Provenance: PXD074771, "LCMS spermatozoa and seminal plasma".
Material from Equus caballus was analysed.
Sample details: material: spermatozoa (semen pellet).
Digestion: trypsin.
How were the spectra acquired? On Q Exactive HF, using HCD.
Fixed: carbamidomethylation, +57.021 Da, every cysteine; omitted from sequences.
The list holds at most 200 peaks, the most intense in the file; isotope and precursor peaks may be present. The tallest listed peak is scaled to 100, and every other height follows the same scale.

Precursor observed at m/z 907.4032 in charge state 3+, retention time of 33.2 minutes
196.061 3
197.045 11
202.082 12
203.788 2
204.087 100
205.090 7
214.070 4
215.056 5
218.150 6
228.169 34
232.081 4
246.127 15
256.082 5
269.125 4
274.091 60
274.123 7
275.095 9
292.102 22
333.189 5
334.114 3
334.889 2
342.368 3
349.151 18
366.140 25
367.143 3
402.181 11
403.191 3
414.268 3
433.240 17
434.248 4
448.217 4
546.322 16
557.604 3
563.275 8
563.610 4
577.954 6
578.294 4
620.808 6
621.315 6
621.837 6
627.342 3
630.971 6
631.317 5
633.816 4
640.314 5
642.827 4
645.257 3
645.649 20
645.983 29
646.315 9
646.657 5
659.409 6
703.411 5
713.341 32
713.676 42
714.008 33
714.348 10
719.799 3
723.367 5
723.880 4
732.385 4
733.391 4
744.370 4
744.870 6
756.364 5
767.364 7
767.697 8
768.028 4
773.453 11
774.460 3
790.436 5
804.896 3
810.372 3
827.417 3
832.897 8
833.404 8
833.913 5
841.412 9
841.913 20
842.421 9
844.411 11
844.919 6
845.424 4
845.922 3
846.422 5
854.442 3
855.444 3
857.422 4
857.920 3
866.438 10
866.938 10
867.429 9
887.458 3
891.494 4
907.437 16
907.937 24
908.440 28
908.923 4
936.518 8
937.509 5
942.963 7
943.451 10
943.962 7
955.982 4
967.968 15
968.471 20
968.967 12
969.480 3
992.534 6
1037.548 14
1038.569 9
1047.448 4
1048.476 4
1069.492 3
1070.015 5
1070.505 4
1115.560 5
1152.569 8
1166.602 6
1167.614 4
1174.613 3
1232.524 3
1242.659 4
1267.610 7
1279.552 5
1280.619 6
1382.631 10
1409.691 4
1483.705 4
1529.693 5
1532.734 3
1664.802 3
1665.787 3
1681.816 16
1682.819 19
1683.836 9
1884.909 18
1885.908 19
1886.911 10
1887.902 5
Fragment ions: {"218.150": "y2", "433.240": "y4", "546.322": "y5", "659.409": "y6", "773.453": "y7", "936.518": "y8", "1037.548": "y9", "1166.602": "y10", "274.123": "b2", "402.181": "b3", "645.257": "b5", "246.127": "a2", "204.087": "HexNAc", "366.140": "HexHexNAc", "841.412": "Y0++", "942.963": "Y1++", "1681.816": "Y0", "1884.909": "Y1", "205.090": "HexNAc 13C", "367.143": "HexHexNAc 13C", "774.460": "y7 13C", "1167.614": "y10 13C", "1682.819": "Y0 13C", "1683.836": "Y0 13C2", "1885.908": "Y1 13C", "1886.911": "Y1 13C2", "1887.902": "Y1 13C3"}
Top candidate: CLQNETYNILSQAK carrying about 1038 Da of N-glycan of unsettled composition, probability 0.90
Precursor neutral mass: 2719.188 Da